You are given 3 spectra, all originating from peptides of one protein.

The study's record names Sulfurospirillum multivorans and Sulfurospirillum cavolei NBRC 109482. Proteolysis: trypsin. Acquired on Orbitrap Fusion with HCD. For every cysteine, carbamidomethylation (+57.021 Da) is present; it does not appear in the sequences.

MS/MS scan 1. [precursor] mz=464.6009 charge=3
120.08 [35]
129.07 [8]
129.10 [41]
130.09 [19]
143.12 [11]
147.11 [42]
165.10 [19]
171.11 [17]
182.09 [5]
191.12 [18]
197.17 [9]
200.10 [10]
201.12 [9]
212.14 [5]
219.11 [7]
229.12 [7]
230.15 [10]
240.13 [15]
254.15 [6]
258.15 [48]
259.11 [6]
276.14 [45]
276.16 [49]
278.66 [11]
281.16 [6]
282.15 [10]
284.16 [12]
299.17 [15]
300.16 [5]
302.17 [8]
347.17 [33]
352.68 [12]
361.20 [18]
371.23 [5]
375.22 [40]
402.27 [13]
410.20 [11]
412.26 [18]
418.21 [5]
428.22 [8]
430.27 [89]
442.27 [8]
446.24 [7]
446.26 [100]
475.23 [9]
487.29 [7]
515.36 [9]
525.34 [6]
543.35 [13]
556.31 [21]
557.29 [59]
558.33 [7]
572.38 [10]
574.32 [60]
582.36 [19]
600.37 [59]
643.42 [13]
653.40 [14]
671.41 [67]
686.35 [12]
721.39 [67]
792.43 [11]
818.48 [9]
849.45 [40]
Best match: KTSLLGAFQAVEK
Confidence in the match: 99%
Identified fragments:
120.08	imm. F
129.07	internal-GA
129.10	y1-H2O
130.09	y1-NH3
143.12	internal-LG-CO
147.11	y1
171.11	internal-LG
191.12	internal-AF-CO
200.10	internal-QA
201.12	internal-SL
212.14	b2-H2O
219.11	internal-AF
229.12	internal-VE
230.15	b2
258.15	y2-H2O
276.14	internal-FQ
276.16	y2
278.66	y5-H2O(2+)
284.16	internal-TSL-H2O
299.17	b3-H2O
300.16	b3-NH3
302.17	internal-TSL
347.17	internal-AFQ
352.68	y6-NH3(2+)
361.20	y6(2+)
371.23	internal-SLLG
375.22	y3
402.27	a4
412.26	b4-H2O
418.21	internal-AFQA
428.22	internal-QAVE
430.27	b4
446.24	internal-FQAV
446.26	y4
515.36	a5
525.34	b5-H2O
543.35	b5
556.31	y5-H2O
557.29	y5-NH3
572.38	a6
574.32	y5
582.36	b6-H2O
600.37	b6
643.42	a7
653.40	b7-H2O
671.41	b7
721.39	y6
792.43	y7
818.48	b8
849.45	y8

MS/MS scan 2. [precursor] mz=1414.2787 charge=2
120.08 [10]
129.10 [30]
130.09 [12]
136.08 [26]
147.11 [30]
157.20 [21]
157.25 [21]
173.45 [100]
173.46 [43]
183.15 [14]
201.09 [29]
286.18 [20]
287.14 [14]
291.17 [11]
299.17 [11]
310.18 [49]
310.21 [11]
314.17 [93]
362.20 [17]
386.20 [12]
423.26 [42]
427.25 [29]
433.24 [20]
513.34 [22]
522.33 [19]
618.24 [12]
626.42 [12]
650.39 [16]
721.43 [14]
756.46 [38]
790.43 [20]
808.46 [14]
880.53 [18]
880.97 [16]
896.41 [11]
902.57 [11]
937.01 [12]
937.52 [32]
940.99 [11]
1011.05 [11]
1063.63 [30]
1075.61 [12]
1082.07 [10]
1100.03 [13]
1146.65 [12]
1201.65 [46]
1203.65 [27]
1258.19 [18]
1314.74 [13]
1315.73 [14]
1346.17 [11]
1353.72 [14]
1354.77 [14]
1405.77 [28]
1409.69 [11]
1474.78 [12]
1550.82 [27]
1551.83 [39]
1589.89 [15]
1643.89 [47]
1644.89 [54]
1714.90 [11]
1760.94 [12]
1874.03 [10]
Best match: AEIIPLSRPYTLYAGNLFSAQVLYK
Confidence in the match: 99%
Identified fragments:
120.08	imm. F
129.10	y1-H2O
130.09	y1-NH3
136.08	imm. Y
147.11	y1
201.09	b2
286.18	a3
287.14	internal-SAQ
299.17	internal-AQV
310.18	y2
314.17	b3
386.20	internal-SAQV
423.26	y3
427.25	b4
522.33	y4
650.39	y5
721.43	y6
808.46	y7
880.53	b8
937.01	b17(2+)
937.52	y8-H2O
1354.77	b12

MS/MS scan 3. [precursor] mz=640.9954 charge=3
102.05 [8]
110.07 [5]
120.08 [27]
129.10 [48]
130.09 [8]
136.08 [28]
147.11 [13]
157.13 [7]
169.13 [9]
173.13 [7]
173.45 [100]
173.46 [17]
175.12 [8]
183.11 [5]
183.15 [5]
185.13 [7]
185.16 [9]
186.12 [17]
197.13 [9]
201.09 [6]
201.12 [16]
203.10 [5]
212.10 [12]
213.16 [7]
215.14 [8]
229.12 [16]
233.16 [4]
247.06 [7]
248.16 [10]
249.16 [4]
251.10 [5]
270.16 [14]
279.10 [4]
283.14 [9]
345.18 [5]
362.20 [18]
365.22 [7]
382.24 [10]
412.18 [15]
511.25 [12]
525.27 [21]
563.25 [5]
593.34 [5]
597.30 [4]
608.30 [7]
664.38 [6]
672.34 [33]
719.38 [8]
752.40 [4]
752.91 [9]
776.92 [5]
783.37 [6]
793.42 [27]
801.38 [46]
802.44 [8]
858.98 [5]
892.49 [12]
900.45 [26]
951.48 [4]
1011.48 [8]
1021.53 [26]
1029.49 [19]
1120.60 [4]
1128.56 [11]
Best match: GKPVPNAEVEVEFYNTK
Confidence in the match: 99%
Identified fragments:
102.05	imm. E
120.08	imm. F
129.10	y1-H2O
130.09	y1-NH3
136.08	imm. Y
147.11	y1
169.13	internal-PV-CO
183.11	b4-NH3(2+)
186.12	b2
197.13	internal-PV
201.09	internal-AE
201.12	internal-EV-CO
212.10	internal-PN
229.12	internal-EV
248.16	y2
283.14	internal-PNA
345.18	y3-NH3
362.20	y3
365.22	b4-NH3
382.24	b4
412.18	internal-PNAE
511.25	internal-PNAEV
525.27	y4
593.34	b6
608.30	internal-PVPNAE
664.38	b7
672.34	y5
783.37	y6-H2O
793.42	b8
801.38	y6
892.49	b9
900.45	y7
1011.48	y8-H2O
1021.53	b10
1029.49	y8
1120.60	b11
1128.56	y9

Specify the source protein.
Periplasmic component of nickel/cobalt ECF transporter, NikK (SMUL_1631, A0AA86AMC1, Sulfurospirillum multivorans).

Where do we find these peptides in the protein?
KTSLLGAFQAVEK (67-79), AEIIPLSRPYTLYAGNLFSAQVLYK (140-164), GKPVPNAEVEVEFYNTK (165-181).

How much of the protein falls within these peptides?
Coverage: 55 of 248 residues, 22%.